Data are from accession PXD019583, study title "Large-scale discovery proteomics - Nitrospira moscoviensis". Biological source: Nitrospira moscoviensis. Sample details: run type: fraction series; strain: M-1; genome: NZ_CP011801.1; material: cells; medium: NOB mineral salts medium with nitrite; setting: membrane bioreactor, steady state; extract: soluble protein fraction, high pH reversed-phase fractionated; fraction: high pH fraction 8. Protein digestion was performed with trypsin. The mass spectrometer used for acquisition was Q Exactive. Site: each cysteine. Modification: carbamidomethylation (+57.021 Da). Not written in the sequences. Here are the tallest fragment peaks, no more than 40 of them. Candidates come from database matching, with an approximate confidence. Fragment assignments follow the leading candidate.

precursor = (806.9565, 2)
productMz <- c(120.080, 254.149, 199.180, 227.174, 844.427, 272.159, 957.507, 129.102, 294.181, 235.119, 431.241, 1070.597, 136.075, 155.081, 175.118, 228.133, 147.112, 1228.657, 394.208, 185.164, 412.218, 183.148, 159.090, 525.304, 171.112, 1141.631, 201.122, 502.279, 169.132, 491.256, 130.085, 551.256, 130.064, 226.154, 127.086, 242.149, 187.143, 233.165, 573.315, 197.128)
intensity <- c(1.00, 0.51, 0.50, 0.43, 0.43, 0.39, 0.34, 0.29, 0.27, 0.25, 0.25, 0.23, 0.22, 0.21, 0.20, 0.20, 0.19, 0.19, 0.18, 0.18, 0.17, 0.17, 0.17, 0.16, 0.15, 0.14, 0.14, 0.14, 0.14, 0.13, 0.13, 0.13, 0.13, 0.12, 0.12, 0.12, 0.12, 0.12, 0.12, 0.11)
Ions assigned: 147.112 y1+ +K | 294.181 y2+ +F | 431.241 y3+ +H | 502.279 y4+ +A | 573.315 y5+ +A | 844.427 y8+ +GDV | 957.507 y9+ +L | 1070.597 y10+ +I | 1141.631 y11+ +A | 1228.657 y12+ +S | 171.112 b2+ +IG | 272.159 b3+ +T | 129.102 y1-H2O+ | 130.085 y1-NH3+ | 254.149 b3-H2O+ | 525.304 b6-H2O+ | 199.180 internal IL-CO | 201.122 internal LS | 227.174 internal IL | 242.149 internal VAA | 120.080 imm(F)
Peptide call: IGTLSAILGDVAAHFK
Assignment confidence: firm
Modifications: none | Elemental formula: C74H121N19O21 | Precursor mass error: +0.0 ppm | Intensity explained: 67% | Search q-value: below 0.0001 | Precursor neutral mass: 1611.898 Da